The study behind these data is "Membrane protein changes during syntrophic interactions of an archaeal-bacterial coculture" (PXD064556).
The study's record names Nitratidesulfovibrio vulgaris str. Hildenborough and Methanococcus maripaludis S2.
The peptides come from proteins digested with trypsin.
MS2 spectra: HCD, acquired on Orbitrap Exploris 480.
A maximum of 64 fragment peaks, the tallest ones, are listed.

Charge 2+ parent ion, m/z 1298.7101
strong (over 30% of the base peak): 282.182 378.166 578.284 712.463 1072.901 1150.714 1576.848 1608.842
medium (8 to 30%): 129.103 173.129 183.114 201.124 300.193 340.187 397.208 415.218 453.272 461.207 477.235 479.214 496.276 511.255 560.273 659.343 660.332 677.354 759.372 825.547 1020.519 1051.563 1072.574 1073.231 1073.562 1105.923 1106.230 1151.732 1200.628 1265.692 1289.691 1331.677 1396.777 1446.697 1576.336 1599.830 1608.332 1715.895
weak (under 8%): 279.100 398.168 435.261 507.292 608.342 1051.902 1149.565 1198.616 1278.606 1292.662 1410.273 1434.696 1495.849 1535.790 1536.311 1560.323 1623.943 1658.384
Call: TAIEMNVVDKVMDPIDIPLEIIK (45%); else TAIEMNVVDKVMDPLDIPLEIIK (45%)
Neutral mass: 2595.406 Da
Ion assignments (top candidate): 129.103 (y1-H2O+); 340.187 (internal PLE); 397.208 (b4-H2O+); 415.218 (b4+); 453.272 (internal IPLE); 712.463 (y6+); 759.372 (b7+); 825.547 (y7+); 1150.714 (y10+); 1200.628 (b11+); 1289.691 (parent-H2O++); 1331.677 (b12+); 1396.777 (y12+); 1446.697 (b13+); 1495.849 (y13+); 1623.943 (y14+)
Probably mixed in: VTVYDVPANDLIAKLAEKLKEM(+15.99)GVEEPEWTNFVK (3+, m/z 1298.02): 201.124 (b2+); 300.193 (b3+); 507.292 (y4+); 578.284 (b5+); 608.342 (y5+); 677.354 (b6+); 1020.519 (y8+); 1149.565 (y9+); 1278.606 (y10+); 1434.696 (y12+)